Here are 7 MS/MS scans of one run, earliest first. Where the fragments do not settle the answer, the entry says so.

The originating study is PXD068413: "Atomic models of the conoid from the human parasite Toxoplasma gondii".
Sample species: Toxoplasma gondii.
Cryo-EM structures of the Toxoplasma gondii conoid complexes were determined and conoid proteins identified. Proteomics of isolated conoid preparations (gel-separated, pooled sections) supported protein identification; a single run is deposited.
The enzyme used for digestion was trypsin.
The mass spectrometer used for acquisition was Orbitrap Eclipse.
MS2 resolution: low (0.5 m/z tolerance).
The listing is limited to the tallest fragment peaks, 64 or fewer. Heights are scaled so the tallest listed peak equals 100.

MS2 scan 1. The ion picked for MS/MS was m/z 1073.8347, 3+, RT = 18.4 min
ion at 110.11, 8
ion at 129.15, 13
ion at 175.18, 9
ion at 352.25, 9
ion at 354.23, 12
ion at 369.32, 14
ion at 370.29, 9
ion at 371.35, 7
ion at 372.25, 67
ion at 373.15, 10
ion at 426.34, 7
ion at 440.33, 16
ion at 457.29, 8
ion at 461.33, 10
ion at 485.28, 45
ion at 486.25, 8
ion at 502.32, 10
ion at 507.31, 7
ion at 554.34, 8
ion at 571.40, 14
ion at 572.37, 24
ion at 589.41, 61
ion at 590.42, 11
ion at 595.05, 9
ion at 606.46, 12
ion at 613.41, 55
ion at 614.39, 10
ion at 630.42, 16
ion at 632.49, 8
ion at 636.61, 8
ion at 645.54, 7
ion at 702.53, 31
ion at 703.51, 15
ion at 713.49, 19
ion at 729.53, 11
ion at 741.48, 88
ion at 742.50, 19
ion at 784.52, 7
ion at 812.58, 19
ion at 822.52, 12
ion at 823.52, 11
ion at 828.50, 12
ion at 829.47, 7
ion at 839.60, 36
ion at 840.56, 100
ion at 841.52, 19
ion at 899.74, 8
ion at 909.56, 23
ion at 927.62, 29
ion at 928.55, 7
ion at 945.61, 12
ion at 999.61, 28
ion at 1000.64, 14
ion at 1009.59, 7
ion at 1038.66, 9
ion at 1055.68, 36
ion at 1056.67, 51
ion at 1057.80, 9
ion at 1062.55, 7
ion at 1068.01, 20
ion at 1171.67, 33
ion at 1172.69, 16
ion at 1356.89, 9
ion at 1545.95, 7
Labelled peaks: 175.18 (y1); 352.25 (y3-NH3); 369.32 (y3); 440.33 (y4); 502.32 (b9^2); 595.05 (b11^2); 606.46 (y20^3); 630.42 (a6); 645.54 (b12^2); 713.49 (y7); 729.53 (y16^2); 784.52 (y8); 812.58 (b25^3); 999.61 (y11); 1000.64 (y11+i); 1171.67 (y13); 1172.69 (y13+i); 1356.89 (y15); 1545.95 (y32^2)
Proposed peptides:
1. KGETQNEESNATLANSSTGKGDGGTAGSEAPPR picked at isotope +1 (prob. 85%)
Backbone bonds with an ion: 14 of 32; Protein: Transmembrane protein (TGME49_290700, S8EX63); Protein positions: 208-240

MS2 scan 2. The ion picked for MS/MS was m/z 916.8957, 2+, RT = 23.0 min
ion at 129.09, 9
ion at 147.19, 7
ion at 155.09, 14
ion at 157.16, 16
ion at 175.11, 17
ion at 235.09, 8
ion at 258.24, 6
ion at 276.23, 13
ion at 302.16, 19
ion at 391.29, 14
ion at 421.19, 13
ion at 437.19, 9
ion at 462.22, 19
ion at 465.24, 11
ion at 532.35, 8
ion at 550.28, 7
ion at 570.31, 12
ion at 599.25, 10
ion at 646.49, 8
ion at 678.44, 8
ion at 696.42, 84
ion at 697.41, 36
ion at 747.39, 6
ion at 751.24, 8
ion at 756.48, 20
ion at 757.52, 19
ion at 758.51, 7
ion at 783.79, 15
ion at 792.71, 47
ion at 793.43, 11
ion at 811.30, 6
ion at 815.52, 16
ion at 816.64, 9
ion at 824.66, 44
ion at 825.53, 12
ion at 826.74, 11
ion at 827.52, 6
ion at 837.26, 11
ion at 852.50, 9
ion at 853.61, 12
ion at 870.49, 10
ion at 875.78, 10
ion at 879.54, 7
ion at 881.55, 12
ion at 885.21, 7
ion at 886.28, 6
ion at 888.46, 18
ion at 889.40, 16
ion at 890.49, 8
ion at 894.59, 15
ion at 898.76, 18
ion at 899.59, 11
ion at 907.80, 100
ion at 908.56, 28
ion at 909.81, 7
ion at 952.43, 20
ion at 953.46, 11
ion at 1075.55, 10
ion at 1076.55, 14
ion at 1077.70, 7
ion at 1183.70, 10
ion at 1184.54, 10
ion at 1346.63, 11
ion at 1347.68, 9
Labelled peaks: 129.09 (y1-H2O); 147.19 (y1); 157.16 (a2); 258.24 (y2-H2O); 276.23 (y2); 391.29 (y3); 462.22 (y4); 599.25 (y5); 678.44 (y6-H2O); 696.42 (y6); 697.41 (y6+i); 747.39 (y12^2); 793.43 (y7-H2O); 811.30 (y7); 824.66 (y14^2); 907.80 (precursor-H2O^2); 1183.70 (y10); 1346.63 (y11); 1347.68 (y11+i)
Proposed peptides:
1. AIPGM(+15.99)YNEEDPHADEK picked at isotope +1 (prob. 99%)
Backbone bonds with an ion: 11 of 15; Protein: Alpha-1,4 glucan phosphorylase (TGME49_310670, S8EYF4); Protein positions: 36-51

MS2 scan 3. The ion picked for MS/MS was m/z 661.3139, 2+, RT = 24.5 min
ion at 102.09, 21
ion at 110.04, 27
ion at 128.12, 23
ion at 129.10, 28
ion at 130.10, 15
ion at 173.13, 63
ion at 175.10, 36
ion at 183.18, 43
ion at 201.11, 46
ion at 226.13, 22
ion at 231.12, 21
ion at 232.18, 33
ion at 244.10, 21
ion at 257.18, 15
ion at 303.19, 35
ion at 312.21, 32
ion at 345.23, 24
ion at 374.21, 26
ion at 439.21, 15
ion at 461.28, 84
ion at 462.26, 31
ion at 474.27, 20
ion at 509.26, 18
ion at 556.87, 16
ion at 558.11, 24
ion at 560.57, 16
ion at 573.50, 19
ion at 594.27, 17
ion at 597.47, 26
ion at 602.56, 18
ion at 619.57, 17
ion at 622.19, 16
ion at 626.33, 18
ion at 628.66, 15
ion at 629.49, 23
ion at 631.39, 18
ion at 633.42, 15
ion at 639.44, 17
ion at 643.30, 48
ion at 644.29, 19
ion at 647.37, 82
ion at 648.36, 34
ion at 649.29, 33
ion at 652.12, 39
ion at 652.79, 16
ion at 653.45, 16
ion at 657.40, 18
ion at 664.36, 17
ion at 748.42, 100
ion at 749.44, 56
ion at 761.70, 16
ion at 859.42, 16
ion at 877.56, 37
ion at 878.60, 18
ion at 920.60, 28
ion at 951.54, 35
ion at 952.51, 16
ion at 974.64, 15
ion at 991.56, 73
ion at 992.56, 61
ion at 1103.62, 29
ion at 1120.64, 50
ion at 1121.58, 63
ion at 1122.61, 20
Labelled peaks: 173.13 (a2); 175.10 (y1); 183.18 (b2-H2O); 201.11 (b2); 232.18 (y2); 303.19 (y3); 312.21 (b3-H2O); 374.21 (y4); 439.21 (y8^2); 461.28 (y5); 462.26 (y5+i); 647.37 (y6); 648.36 (y6+i); 652.12 (precursor-H2O^2); 657.40 (b6-NH3); 748.42 (y7); 749.44 (y7+i); 859.42 (y8-H2O); 877.56 (y8); 878.60 (y8+i); 991.56 (y9); 1120.64 (y10)
Proposed peptides:
1. VTENETWSAAGR picked at isotope +1 (prob. 99%)
Backbone bonds with an ion: 10 of 11; Protein: Uncharacterized protein (TGME49_285140, S8F519); Protein positions: 4434-4445

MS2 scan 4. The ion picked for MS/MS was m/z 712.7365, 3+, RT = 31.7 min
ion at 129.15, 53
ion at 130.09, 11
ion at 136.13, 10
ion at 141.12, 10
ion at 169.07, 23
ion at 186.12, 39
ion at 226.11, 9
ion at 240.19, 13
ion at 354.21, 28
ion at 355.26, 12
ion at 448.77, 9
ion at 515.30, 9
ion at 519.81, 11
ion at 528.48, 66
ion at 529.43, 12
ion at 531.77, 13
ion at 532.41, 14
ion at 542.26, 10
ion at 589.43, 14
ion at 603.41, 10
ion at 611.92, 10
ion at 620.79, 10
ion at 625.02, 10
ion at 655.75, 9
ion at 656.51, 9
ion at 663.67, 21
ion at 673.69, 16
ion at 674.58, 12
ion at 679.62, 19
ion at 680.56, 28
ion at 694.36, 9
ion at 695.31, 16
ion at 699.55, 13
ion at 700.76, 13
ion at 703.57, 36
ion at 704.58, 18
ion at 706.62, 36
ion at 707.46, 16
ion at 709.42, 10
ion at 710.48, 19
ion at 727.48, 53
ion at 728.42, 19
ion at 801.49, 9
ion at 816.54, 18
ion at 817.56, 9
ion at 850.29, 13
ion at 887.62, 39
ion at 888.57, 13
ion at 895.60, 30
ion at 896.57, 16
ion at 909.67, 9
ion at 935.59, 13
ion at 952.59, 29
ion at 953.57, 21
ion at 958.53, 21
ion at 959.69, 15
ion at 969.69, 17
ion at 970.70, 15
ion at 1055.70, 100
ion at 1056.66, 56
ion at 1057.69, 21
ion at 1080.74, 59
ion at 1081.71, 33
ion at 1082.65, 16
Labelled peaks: 129.15 (y1-H2O); 528.48 (y10^2); 589.43 (b11^2); 625.02 (b12^2); 699.55 (a6); 703.57 (y6); 704.58 (y6+i); 706.62 (precursor-H2O^3); 710.48 (b6-NH3); 727.48 (b6); 728.42 (b6+i); 816.54 (y7); 817.56 (y7+i); 887.62 (y8); 888.57 (y8+i); 895.60 (b8 or b17^2); 935.59 (b9-NH3); 952.59 (b9); 958.53 (y9); 1055.70 (y10); 1056.66 (y10+i); 1080.74 (b10); 1081.71 (b10+i)
Proposed peptides:
1. QTDRLLPAGKPAALTQQQAK picked at isotope +1 (prob. 99%)
Backbone bonds with an ion: 7 of 19; Protein: Uncharacterized protein (TGME49_225020, S8G5Q1); Protein positions: 892-911

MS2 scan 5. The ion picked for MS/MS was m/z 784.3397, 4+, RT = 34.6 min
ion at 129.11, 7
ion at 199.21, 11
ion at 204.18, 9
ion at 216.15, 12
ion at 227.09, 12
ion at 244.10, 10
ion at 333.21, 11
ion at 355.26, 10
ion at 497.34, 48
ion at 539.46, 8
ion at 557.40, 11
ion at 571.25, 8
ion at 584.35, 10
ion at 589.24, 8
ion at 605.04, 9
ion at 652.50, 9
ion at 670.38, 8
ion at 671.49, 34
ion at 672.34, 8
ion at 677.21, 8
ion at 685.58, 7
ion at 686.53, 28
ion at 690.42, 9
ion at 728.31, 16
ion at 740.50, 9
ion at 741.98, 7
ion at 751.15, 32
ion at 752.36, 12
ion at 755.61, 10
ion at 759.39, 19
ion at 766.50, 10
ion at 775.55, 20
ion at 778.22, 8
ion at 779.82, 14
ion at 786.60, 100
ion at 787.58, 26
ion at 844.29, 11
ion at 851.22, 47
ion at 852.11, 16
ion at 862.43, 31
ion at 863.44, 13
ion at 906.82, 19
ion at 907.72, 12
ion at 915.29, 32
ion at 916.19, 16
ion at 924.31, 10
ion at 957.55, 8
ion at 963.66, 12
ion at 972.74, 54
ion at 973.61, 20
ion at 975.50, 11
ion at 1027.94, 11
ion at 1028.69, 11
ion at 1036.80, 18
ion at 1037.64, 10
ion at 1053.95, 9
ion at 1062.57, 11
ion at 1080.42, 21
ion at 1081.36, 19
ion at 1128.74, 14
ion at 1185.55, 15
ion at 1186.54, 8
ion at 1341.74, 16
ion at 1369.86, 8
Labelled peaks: 129.11 (y1-H2O); 204.18 (y2); 216.15 (b3); 333.21 (y3); 571.25 (b6-H2O); 589.24 (b6); 671.49 (y6-H2O); 685.58 (y18-H2O^3); 686.53 (y12^2); 690.42 (b7); 741.98 (y13-H2O^2); 751.15 (y13^2); 779.82 (precursor-H2O^4); 786.60 (y7 or y14^2); 844.29 (b9-H2O); 851.22 (y15^2); 862.43 (b9); 863.44 (b9+i); 915.29 (y16^2 or y8); 957.55 (b10-H2O); 963.66 (y17-H2O^2); 972.74 (y17^2); 975.50 (b10); 1036.80 (y18^2 or b20-H2O^2); 1062.57 (b11); 1080.42 (y19^2)
Proposed peptides:
1. TGGEDETGDLSQDQEAEGNREEPEQVEGK picked at isotope +1 (prob. 75%)
2. TGGEDETGDLSQDQEAEGNREEPEQ(+0.98)VEGK (prob. 20%)
Protein: Trypsin domain-containing protein (TGRH88_068130, A0A7J6K0R2); Protein positions: 648-676

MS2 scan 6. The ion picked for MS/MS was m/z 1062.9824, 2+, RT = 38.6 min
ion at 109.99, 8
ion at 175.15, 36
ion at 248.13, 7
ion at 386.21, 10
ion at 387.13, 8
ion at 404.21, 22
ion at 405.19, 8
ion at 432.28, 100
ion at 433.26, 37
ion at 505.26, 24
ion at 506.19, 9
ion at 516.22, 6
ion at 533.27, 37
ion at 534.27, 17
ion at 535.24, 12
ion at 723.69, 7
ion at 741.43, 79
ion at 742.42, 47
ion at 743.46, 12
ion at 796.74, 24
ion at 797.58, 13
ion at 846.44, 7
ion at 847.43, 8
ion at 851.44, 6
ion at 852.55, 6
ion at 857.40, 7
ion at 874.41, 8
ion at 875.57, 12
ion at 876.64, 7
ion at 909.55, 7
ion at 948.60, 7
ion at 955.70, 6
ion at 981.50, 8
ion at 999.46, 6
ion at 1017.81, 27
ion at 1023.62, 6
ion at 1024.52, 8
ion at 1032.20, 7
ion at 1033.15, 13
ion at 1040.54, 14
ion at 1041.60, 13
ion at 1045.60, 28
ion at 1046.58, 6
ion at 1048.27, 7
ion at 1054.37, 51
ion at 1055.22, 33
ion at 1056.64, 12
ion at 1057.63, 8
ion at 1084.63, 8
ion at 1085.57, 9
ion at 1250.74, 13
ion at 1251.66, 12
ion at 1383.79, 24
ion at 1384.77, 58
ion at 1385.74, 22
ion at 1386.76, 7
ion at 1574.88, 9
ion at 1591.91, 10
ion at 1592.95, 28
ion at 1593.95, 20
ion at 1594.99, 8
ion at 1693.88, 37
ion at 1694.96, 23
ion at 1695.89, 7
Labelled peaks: 175.15 (y1); 248.13 (b2); 386.21 (b3-H2O); 404.21 (b3); 405.19 (b3+i); 432.28 (y4); 433.26 (y4+i); 505.26 (a4); 516.22 (b4-NH3); 533.27 (b4); 534.27 (b4+i); 741.43 (y7); 742.42 (y7+i); 796.74 (y15^2); 846.44 (a7); 857.40 (b7-NH3); 874.41 (b7); 875.57 (b16^2); 1023.62 (y10-NH3); 1040.54 (y10); 1054.37 (precursor-NH3^2); 1056.64 (a9); 1084.63 (b9); 1250.74 (y12); 1383.79 (b12); 1574.88 (y15-NH3); 1591.91 (y15)
Proposed peptides:
1. SC(+57.02)REPPFPLPSDGHDGAER picked at isotope +1 (prob. 99%)
Backbone bonds with an ion: 9 of 18; Protein: Uncharacterized protein (TGME49_266630, A0A125YLZ6); Protein positions: 167-185

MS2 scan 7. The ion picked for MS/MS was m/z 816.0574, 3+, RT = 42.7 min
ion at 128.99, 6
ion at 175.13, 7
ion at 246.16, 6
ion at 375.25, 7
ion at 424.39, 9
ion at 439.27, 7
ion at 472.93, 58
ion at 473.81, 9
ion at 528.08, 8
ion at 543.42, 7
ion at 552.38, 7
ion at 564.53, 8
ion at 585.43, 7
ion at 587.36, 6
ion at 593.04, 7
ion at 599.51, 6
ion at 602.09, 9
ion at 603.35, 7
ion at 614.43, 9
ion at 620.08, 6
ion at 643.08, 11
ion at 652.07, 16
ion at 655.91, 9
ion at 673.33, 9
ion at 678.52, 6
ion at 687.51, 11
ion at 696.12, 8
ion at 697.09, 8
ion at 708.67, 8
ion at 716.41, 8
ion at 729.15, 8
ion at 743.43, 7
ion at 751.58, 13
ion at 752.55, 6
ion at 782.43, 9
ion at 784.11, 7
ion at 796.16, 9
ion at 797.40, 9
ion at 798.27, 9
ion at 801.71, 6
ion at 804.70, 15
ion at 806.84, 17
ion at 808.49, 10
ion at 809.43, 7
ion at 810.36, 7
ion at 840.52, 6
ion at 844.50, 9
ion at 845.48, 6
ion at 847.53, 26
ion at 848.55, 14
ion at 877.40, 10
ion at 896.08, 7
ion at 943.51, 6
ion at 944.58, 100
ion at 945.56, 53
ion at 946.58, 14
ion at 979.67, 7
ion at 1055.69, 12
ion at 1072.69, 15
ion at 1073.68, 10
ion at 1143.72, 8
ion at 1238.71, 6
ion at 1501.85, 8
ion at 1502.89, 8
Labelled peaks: 175.13 (y1); 246.16 (y2); 375.25 (y3); 424.39 (y7^2); 543.42 (b5); 585.43 (y5-H2O); 603.35 (y5); 643.08 (b12-H2O^2); 652.07 (b12^2); 687.51 (y12^2 or b13^2); 751.58 (b14^2); 801.71 (y14^2); 844.50 (b8); 845.48 (b8+i); 847.53 (y7); 943.51 (b9); 944.58 (y8); 945.56 (y8+i); 1055.69 (y9-NH3 or b10-NH3); 1072.69 (y9); 1073.68 (y9+i); 1143.72 (y10); 1501.85 (b14); 1502.89 (y13)
Proposed peptides:
1. DGNKKGEDVEETAQPPFVEEAR picked at isotope +1 (prob. 99%)
Backbone bonds with an ion: 11 of 21; Protein: Uncharacterized protein (TGME49_234270, S8GEH3); Protein positions: 1550-1571